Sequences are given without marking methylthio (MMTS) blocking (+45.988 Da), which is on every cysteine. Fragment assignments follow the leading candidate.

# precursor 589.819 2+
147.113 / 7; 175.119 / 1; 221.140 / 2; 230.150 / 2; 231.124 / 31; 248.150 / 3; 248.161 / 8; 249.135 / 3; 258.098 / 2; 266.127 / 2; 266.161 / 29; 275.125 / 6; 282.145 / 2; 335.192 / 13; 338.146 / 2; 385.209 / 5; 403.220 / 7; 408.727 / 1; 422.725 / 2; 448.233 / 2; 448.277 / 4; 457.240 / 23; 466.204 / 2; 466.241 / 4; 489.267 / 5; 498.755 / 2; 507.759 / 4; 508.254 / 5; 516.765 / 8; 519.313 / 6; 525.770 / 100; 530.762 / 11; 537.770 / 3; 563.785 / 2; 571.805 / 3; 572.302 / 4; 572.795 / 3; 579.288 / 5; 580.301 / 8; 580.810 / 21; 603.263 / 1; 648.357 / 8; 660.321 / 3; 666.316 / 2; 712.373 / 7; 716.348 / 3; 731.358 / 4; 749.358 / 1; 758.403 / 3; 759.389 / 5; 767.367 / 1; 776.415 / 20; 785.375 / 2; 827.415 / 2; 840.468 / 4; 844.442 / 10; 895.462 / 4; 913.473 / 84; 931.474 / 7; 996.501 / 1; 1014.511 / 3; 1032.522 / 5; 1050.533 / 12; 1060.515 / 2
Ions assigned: 147.113 y1, 230.150 y2-18, 248.150 b2-18, 248.161 y2, 249.135 b2-17, 266.127 internal-HQ, 266.161 b2, 275.125 internal-HH, 335.192 y3, 385.209 b3-18, 403.220 b3, 422.725 b7(2+), 448.233 y8-18(2+), 448.277 y4, 457.240 y8(2+), 466.204 internal-HQEA, 466.241 b8(2+), 507.759 b9-18(2+), 508.254 b9-17(2+), 516.765 b9(2+), 519.313 y5, 525.770 y9(2+), 580.810 p-18(2+), 648.357 y6, 660.321 b5, 731.358 b6, 758.403 y7-18, 759.389 y7-17, 776.415 y7, 827.415 b7-17, 844.442 b7, 895.462 y8-18, 913.473 y8, 931.474 b8, 1014.511 b9-18, 1032.522 b9, 1050.533 y9
Peptide call: KHHQEALSTK
Confidence: 99%
Mods: none
Molecular formula: C50H83N17O16
Monoisotopic mass: 1177.6204 Da
Source protein: Myb-binding protein 1A (Mybbp1a, Q7TPV4)
Position in protein: 1288-1297
Protein's organism: Mus musculus
Precursor neutral mass: 1177.623 Da

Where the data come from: Source species: Mus musculus. The protein sample was treated with trypsin for digestion. Fragmentation | HCD.